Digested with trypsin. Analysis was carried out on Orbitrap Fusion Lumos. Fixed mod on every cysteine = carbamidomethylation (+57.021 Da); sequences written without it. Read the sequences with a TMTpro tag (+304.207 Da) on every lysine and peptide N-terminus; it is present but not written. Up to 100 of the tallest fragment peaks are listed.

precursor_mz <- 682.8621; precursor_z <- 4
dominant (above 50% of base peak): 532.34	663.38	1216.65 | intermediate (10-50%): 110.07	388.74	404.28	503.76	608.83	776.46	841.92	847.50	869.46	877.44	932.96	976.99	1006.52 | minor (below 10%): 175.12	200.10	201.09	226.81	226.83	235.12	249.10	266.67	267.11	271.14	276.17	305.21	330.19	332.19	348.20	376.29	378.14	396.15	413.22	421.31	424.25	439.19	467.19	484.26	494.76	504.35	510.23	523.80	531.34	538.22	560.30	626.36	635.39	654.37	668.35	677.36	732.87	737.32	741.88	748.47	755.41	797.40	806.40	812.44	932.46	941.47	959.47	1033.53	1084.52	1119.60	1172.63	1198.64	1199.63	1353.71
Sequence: VQMLAQAAEEHPLHGGTGIAHTR, 0.99
Molecular formula: C111[13C]7H191N35[15N]2O35S
Monoisotopic mass: 2727.4200 Da
Precursor mass error: -0.2 ppm
Bond coverage: 21 of 22
Observed mass: 2727.419 Da
Annotation:
ion	m/z
b3	663.38
b2	532.34
y12	1216.65
y9	869.46
b4	776.46
b1	404.28
y10	1006.52
b5	847.50
y17++	877.44
y16++	841.92
y12++	608.83
y19++	976.99
y18-NH3++	932.96
y10++	503.76
imm. H	110.07
int. AQ	200.10
a3	635.39
y13++	677.36
y8	812.44
y13-H2O++	668.35
y11	1119.60
y15++	806.40
y18++	941.47
y6	654.37
y4	484.26
int. AEEH	467.19
int. EH	267.11
int. EEH	396.15
y3	413.22
y12-NH3	1199.63
a1	376.29
int. AQA	271.14
y14++	741.88
y14-H2O++	732.87
y18-H2O++	932.46
y1	175.12
y13	1353.71
y7	755.41
int. HP	235.12
int. HPL	348.20
a4	748.47
y15-H2O++	797.40
y2	276.17
cleaved tag	305.21
y12-H2O	1198.64
a2	504.35
y11++	560.30
int. EEH-H2O	378.14
int. AE	201.09
y10-H2O++	494.76
y20++	1033.53
int. EH-H2O	249.10